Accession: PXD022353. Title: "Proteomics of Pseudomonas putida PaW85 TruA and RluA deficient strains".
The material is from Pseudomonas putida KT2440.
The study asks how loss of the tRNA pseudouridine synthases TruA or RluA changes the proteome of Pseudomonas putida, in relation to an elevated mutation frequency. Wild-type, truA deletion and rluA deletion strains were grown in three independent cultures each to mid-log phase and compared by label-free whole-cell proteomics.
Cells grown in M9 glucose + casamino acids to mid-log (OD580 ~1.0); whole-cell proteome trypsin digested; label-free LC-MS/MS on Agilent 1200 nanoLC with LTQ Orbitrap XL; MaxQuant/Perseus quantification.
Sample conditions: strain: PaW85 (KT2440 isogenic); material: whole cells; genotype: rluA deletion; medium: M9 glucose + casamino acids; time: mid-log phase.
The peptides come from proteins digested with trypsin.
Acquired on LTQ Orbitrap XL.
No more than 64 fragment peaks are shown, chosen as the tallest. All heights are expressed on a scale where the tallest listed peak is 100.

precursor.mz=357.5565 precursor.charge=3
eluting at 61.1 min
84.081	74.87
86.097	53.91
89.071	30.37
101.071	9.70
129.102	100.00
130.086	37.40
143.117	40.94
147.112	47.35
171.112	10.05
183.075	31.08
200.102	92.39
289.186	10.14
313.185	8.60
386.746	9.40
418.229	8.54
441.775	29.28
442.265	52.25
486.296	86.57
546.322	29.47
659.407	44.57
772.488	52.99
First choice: VAQLLKEAAK (99%)
Mods: none
Chemical formula: C48H87N13O14
Calculated mass: 1069.6495 Da
Precursor error: -1.7 ppm
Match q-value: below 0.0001
Organism: Pseudomonas putida
Observed mass: 1069.648 Da
Order taken from the database: none
Peaks accounted for:
mz,ion
84.08,imm(K-NH3)
86.10,imm(L/I)
101.07,imm(Q)
129.10,y1-H2O
130.09,y1-NH3
143.12,a2
147.11,y1
171.11,b2
200.10,internal-AQ
289.19,y3
313.19,internal-AQL
386.75,y7++
418.23,y4
441.78,y8-H2O++
442.27,y8-NH3++
486.30,y9++
546.32,y5
659.41,y6
772.49,y7